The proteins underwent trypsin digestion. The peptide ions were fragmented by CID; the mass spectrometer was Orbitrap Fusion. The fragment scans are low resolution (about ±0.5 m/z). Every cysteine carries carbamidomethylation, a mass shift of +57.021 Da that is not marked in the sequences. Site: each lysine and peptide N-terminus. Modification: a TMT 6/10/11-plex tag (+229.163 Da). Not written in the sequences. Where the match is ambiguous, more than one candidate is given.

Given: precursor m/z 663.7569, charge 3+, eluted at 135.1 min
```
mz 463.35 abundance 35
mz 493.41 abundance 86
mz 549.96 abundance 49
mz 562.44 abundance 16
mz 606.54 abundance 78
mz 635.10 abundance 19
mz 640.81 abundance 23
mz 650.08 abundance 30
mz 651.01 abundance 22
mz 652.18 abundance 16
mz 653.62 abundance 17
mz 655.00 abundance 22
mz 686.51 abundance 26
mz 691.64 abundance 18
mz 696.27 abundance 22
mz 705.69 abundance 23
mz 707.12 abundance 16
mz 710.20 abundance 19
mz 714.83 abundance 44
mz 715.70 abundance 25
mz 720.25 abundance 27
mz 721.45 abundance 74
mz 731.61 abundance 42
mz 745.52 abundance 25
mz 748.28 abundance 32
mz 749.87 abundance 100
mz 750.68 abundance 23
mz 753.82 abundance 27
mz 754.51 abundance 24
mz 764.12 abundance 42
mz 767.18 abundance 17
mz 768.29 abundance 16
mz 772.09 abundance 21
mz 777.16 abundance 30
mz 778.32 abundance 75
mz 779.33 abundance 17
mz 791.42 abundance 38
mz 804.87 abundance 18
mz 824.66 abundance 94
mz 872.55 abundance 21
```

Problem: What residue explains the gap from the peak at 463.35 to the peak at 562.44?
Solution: It works out to 99.09, which fits valine (V) (residue mass 99.07).

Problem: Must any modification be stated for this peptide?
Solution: The answer is no.

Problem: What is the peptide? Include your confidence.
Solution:
1. KALVDILSEVSK - 99%

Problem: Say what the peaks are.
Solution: y2 463.35, b5++ 493.41, b6++ 549.96, y3 562.44, b7++ 606.54, b8++ 650.08, b9++ 714.83, b3-NH3 754.51, b10++ 764.12, y5 778.32, y5 isotope 779.33

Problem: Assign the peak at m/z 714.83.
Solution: The ion b9++ gives the peak at m/z 714.83; it corresponds to the first 9 residues (KALVDILSE), charge 2+.

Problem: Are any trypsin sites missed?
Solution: 1 skipped, after K1.